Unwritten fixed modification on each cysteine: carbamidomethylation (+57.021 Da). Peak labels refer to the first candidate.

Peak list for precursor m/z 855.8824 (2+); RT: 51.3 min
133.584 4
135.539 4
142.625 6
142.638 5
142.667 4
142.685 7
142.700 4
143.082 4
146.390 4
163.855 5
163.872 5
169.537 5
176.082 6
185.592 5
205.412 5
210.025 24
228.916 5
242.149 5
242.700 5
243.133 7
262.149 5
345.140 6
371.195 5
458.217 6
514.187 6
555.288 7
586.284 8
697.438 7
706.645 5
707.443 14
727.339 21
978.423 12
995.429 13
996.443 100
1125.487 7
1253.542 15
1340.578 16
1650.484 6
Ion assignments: 555.288: y5 | 727.339: y7 +GD | 996.443: y10 +PGD | 1125.487: y11 +E | 1253.542: y13 +GA | 1340.578: y14 +S | 242.149: b3 +AGL | 371.195: b4 +E | 458.217: b5 +S | 586.284: b7 +GA | 978.423: y10-H2O | 243.133: int. LE | 345.140: int. ESGA
First choice: AGLESGAEPGDGDSDTTK(+4)
Posterior probability: 90%
PTMs: a SILAC label on K18
Formula: C67H103[2H]4N19O33
Calculated mass: 1709.7530 Da
Precursor neutral mass: 1709.750 Da
Residues the ladder does not order: A1-L3, G6-A7, P9-D11, G12-D13, S14-K18

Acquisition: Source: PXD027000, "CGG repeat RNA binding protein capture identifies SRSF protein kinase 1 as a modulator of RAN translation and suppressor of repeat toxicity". Sample origin: Homo sapiens. Conditions of this sample: strain: HEK293T; material: cells; extract: FLAG pull-down of PP7-tagged RNA. Digested with trypsin. These are HCD spectra acquired on Orbitrap Fusion.